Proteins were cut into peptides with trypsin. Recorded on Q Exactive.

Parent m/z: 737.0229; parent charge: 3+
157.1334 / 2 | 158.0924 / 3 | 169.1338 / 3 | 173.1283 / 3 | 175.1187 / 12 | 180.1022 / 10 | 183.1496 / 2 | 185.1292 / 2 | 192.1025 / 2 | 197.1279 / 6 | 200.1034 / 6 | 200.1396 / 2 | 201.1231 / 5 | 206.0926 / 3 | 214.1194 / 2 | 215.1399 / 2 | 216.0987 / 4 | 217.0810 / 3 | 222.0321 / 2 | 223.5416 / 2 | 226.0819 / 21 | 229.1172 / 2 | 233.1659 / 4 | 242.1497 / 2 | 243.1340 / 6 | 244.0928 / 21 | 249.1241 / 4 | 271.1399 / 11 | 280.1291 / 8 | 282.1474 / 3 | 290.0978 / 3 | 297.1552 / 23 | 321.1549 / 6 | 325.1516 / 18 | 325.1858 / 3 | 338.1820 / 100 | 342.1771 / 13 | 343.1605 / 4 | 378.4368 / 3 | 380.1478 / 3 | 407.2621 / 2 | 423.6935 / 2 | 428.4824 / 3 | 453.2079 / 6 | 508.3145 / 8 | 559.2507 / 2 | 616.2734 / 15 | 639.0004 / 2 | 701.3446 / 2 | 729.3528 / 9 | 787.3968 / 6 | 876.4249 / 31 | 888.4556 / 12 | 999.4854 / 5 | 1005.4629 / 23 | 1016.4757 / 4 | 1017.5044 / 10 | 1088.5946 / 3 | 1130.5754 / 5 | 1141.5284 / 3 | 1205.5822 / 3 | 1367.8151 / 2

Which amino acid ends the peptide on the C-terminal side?
R, that is, arginine.

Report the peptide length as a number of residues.
20 residues long.

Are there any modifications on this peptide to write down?
Negative.

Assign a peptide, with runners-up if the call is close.
AAQAVNYTGAGTVEFIYDYR
Est. probability: 0.99
Next best: n/a

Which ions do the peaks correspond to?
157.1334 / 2 unassigned | 158.0924 / 3 y(1)-NH3 | 169.1338 / 3 unassigned | 173.1283 / 3 TV-CO internal | 175.1187 / 12 y(1) | 180.1022 / 10 unassigned | 183.1496 / 2 unassigned | 185.1292 / 2 unassigned | 192.1025 / 2 unassigned | 197.1279 / 6 unassigned | 200.1034 / 6 AQ internal | 200.1396 / 2 unassigned | 201.1231 / 5 TV internal | 206.0926 / 3 unassigned | 214.1194 / 2 VN internal | 215.1399 / 2 unassigned | 216.0987 / 4 unassigned | 217.0810 / 3 unassigned | 222.0321 / 2 unassigned | 223.5416 / 2 unassigned | 226.0819 / 21 unassigned | 229.1172 / 2 VE internal | 233.1659 / 4 unassigned | 242.1497 / 2 unassigned | 243.1340 / 6 unassigned | 244.0928 / 21 unassigned | 249.1241 / 4 unassigned | 271.1399 / 11 b(3) | 280.1291 / 8 unassigned | 282.1474 / 3 unassigned | 290.0978 / 3 unassigned | 297.1552 / 23 unassigned | 321.1549 / 6 y(2)-NH3 | 325.1516 / 18 b(4)-NH3 | 325.1858 / 3 unassigned | 338.1820 / 100 y(2) | 342.1771 / 13 b(4) | 343.1605 / 4 unassigned | 378.4368 / 3 unassigned | 380.1478 / 3 unassigned | 407.2621 / 2 unassigned | 423.6935 / 2 unassigned | 428.4824 / 3 unassigned | 453.2079 / 6 y(3) | 508.3145 / 8 unassigned | 559.2507 / 2 unassigned | 616.2734 / 15 y(4) | 639.0004 / 2 unassigned | 701.3446 / 2 unassigned | 729.3528 / 9 y(5) | 787.3968 / 6 unassigned | 876.4249 / 31 b(9) | 888.4556 / 12 unassigned | 999.4854 / 5 unassigned | 1005.4629 / 23 y(7) | 1016.4757 / 4 unassigned | 1017.5044 / 10 unassigned | 1088.5946 / 3 unassigned | 1130.5754 / 5 unassigned | 1141.5284 / 3 unassigned | 1205.5822 / 3 y(9) | 1367.8151 / 2 unassigned

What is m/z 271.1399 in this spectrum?
The ion b(3) accounts for m/z 271.1399: the first 3 residues (AAQ), charge 1+.

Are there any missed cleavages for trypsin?
It has none.

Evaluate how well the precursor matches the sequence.
By calculation the m/z is 737.0235, which means an error of -0.8 ppm.